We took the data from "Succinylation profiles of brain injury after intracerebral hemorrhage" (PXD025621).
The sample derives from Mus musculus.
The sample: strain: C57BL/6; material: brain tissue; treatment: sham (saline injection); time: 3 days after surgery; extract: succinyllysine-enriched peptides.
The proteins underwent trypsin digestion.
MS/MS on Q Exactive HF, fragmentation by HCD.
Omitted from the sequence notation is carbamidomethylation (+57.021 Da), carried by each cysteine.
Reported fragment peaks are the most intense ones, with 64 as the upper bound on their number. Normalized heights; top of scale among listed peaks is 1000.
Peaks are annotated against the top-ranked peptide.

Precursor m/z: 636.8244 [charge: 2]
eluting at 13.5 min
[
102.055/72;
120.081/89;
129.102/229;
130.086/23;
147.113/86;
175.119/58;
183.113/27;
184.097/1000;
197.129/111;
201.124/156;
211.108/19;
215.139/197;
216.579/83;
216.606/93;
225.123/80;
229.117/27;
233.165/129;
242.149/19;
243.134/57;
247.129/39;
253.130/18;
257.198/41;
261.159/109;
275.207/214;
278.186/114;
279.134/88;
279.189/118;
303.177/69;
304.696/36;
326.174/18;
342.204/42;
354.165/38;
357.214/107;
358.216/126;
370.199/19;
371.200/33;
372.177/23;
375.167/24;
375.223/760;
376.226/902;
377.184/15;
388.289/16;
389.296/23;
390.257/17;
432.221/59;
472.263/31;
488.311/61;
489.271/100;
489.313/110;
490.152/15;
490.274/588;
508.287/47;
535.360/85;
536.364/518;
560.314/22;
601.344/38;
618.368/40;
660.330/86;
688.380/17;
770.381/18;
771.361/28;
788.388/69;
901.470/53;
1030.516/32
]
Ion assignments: 175.119 (y1), 303.177 (y2), 432.221 (y3), 660.330 (y4), 788.388 (y5), 901.470 (y6), 1030.516 (y7), 243.134 (b2), 372.177 (b3), 770.381 (y5-H2O), 771.361 (y5-NH3), 225.123 (b2-H2O), 354.165 (b3-H2O), 102.055 (a1), 215.139 (a2)
Possible sequences:
#1 ELELQK(+100.02)EQR	0.90
Modified residues: succinylation on K6; Formula: C53H89N15O21; Precursor error: -1.2 ppm; Explained intensity: 12%; Cleavages seen: 7 of 8; Protein match: Spectrin alpha chain, non-erythrocytic 1 (Sptan1, P16546); Residues: 2190-2198; Protein's organism: Mus musculus; Order taken from the database: E1-L2